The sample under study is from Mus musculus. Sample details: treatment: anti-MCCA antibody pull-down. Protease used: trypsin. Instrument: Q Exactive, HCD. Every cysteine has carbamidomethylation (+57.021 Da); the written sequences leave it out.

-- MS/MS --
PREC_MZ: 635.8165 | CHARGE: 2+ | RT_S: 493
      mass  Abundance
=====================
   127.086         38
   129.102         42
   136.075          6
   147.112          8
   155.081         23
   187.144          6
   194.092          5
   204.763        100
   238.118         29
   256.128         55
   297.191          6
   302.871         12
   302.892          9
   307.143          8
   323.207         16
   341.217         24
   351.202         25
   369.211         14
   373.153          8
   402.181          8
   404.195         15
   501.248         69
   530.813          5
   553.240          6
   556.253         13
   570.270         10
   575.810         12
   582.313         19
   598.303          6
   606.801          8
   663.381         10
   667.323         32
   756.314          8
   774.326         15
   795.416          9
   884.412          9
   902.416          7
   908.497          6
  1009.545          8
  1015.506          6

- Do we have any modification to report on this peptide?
  Modified: yes (oxidation on P6).

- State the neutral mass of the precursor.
  Multiplying (m/z − 1.00728) by 2 gives a neutral mass of 1269.618 Da.

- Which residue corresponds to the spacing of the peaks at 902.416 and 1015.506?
  Subtraction gives 113.090, which matches the residue mass of leucine or isoleucine (L/I) (113.084).

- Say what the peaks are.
  127.086 [a2+]; 129.102 [y1-H2O+]; 147.112 [y1+]; 155.081 [b2+]; 238.118 [b3-H2O+]; 256.128 [b3+]; 307.143 [y2+]; 341.217 [a4+]; 351.202 [b4-H2O+]; 369.211 [b4+]; 402.181 [KP[Oxidation]C internal]; 404.195 [y3+]; 501.248 [y4+]; 598.303 [y10-H2O++]; 774.326 [y6+]; 902.416 [y7+]; 1015.506 [y8+]

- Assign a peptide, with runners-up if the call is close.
  1. GPTIKP[Oxidation]CPPCK	0.90